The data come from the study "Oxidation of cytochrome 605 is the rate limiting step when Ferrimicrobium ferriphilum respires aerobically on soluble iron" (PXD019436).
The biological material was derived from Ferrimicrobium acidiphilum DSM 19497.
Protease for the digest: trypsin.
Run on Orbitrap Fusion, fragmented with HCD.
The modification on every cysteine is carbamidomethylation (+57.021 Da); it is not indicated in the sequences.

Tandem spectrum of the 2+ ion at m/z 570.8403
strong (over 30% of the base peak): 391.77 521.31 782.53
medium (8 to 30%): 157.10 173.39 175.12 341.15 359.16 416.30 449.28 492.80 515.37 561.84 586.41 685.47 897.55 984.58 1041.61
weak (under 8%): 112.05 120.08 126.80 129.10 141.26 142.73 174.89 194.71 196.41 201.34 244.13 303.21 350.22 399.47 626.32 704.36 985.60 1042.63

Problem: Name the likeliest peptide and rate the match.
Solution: VGSDPVAVLKR - 99%

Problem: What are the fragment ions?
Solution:
175.12,y1
303.21,y2
416.30,y3
515.37,y4
586.41,y5
685.47,y6
782.53,y7
391.77,y7^2
897.55,y8
449.28,y8^2
984.58,y9
492.80,y9^2
1041.61,y10
521.31,y10^2
157.10,b2
244.13,b3
359.16,b4
626.32,b7
341.15,b4-18
129.10,a2
561.84,precursor-18^2

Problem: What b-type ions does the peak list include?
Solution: b2, b3, b4 and b7.